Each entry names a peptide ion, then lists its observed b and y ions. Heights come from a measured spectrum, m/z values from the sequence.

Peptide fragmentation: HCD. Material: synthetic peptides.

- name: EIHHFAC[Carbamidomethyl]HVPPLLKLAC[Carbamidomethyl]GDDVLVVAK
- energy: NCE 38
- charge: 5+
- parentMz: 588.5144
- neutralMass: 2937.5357
#;mass;rel. int.;label
1;147.113;605;y1
2;159.113;65;y3++
3;173.089;26;b4+++
4;208.647;39;y4++
5;218.150;999;y2
6;243.134;58;b2
7;265.189;43;y5++
8;317.218;755;y3
9;380.193;249;b3
10;410.194;41;b10+++
11;416.287;747;y4
12;448.198;26;b7++
13;516.727;468;b8++
14;529.371;663;y5
15;566.261;229;b9++
16;614.788;40;b10++
17;628.439;68;y6
18;664.320;138;b5
19;719.856;31;b12++
20;735.357;115;b6
21;743.466;57;y7
22;895.388;230;b7
23;1032.447;244;b8
24;1131.515;191;b9

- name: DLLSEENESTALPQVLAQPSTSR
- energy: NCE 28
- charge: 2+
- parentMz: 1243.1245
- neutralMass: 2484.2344
#;mass;rel. int.;label
1;175.119;32;y1
2;229.118;26;b2
3;262.151;38;y2
4;342.202;33;b3
5;429.234;14;b4
6;547.283;613;y5
7;675.342;153;y6
8;687.320;28;b6
9;746.379;161;y7
10;801.362;24;b7
11;859.463;174;y8
12;930.405;89;b8
13;958.532;69;y9
14;1017.437;23;b9
15;1118.485;18;b10
16;1183.643;999;y11
17;1189.522;74;b11
18;1296.727;170;y12
19;1302.606;77;b12
20;1367.764;91;y13
21;1468.812;66;y14
22;1555.844;74;y15
23;1684.886;24;y16
24;1798.929;32;y17

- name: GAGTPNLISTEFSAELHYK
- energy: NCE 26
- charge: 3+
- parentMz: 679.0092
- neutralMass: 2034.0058
#;mass;rel. int.;label
1;129.066;148;b2
2;147.113;31;y1
3;186.087;88;b3
4;287.135;260;b4
5;310.176;63;y2
6;424.219;30;y7++
7;447.235;82;y3
8;497.753;50;y8++
9;560.319;66;y4
10;562.275;16;y9++
11;611.315;21;b7
12;612.798;47;y10++
13;656.314;80;y11++
14;689.362;90;y5
15;712.856;82;y12++
16;760.399;93;y6
17;769.398;84;y13++
18;826.420;74;y14++
19;847.431;233;y7
20;874.946;999;y15++
21;925.470;55;y16++
22;953.981;117;y17++
23;994.499;168;y8
24;1123.542;64;y9
25;1224.589;80;y10
26;1311.622;263;y11
27;1424.706;69;y12